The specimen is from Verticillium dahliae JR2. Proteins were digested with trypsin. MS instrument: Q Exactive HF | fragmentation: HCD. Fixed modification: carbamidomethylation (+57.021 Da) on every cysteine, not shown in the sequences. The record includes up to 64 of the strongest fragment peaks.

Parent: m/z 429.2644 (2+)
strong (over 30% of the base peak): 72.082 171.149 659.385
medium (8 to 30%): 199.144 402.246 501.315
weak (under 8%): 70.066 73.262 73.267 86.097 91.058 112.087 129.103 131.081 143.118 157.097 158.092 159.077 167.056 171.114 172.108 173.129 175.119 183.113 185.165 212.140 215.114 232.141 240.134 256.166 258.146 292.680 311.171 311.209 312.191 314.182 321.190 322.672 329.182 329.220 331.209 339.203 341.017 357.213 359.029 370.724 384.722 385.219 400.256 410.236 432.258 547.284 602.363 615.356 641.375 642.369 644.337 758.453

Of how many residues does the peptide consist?
Peptide length = 9 residues.

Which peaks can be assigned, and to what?
175.119: y1
232.141: y2
331.209: y3
402.246: y4
501.315: y5
602.363: y6
659.385: y7
758.453: y8
199.144: b2
256.166: b3
357.213: b4
158.092: y1-NH3
215.114: y2-NH3
314.182: y3-NH3
385.219: y4-NH3
292.680: y6-H2O²⁺
641.375: y7-H2O
321.190: y7-H2O²⁺
370.724: y8-H2O²⁺
339.203: b4-H2O
171.149: a2
329.220: a4
129.103: internal-VG-CO
131.081: internal-GT-CO
143.118: internal-VA-CO
157.097: internal-VG
159.077: internal-GT
171.114: internal-VA
240.134: internal-VGT-H2O
258.146: internal-VGT
329.182: internal-GTVA
72.082: immonium V
112.087: immonium R-NH3

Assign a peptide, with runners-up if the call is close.
VVGTVAVGR
Probability correct: 0.99

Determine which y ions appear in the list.
y1, y2, y3, y4, y5, y6, y7 and y8.